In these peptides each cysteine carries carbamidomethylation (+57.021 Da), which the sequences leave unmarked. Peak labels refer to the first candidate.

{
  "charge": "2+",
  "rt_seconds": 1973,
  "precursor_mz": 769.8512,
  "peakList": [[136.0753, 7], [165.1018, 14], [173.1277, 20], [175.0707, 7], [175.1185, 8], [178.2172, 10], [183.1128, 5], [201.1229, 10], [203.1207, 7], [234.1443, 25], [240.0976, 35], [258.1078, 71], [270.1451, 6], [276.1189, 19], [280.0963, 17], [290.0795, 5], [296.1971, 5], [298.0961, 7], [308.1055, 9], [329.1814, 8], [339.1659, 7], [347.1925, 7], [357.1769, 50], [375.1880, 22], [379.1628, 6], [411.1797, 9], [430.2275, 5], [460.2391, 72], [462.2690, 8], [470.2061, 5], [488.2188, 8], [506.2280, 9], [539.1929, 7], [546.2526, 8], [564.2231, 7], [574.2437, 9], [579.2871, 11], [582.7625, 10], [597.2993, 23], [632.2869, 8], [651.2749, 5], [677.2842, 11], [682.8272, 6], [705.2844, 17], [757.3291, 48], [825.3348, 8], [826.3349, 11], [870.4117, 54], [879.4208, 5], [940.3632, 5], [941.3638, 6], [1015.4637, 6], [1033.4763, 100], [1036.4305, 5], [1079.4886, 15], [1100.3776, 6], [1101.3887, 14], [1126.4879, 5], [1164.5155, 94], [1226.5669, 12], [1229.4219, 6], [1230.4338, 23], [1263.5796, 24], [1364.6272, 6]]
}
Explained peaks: 234.1443 y2; 460.2391 y4; 597.2993 y5; 757.3291 y6; 379.1628 y6++; 870.4117 y7; 1033.4763 y8; 1164.5155 y9; 582.7625 y9++; 1263.5796 y10; 632.2869 y10++; 1364.6272 y11; 682.8272 y11++; 175.0707 b2; 276.1189 b3; 375.1880 b4; 506.2280 b5; 579.2871 y5-H2O; 1015.4637 y8-H2O; 574.2437 y9-NH3++; 258.1078 b3-H2O; 357.1769 b4-H2O; 488.2188 b5-H2O; 651.2749 b6-H2O; 347.1925 a4; 173.1277 internal-TV-CO; 183.1128 internal-TV-H2O; 201.1229 internal-TV; 298.0961 internal-CH; 411.1797 internal-ICH; 136.0753 imm(Y)
Assignment: SSTVMYICHPESK, 0.99
Mods: only the fixed ones
Elemental formula: C65H103N17O22S2
Calculated mass: 1537.6905 Da
Precursor error: -1.7 ppm
Share of listed intensity explained: 70%
Bond coverage: 9 of 12
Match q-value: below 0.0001
Taxon: Homo sapiens

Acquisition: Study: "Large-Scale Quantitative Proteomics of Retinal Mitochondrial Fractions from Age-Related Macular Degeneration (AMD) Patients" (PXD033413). The specimen is from Homo sapiens. The sample: material: retinal pigment epithelium, organelle-enriched fraction; clinical group: early AMD (Minnesota Grading System stage 2). Peptides were produced with trypsin as the protease. For these measurements the instrument was Orbitrap Fusion Lumos.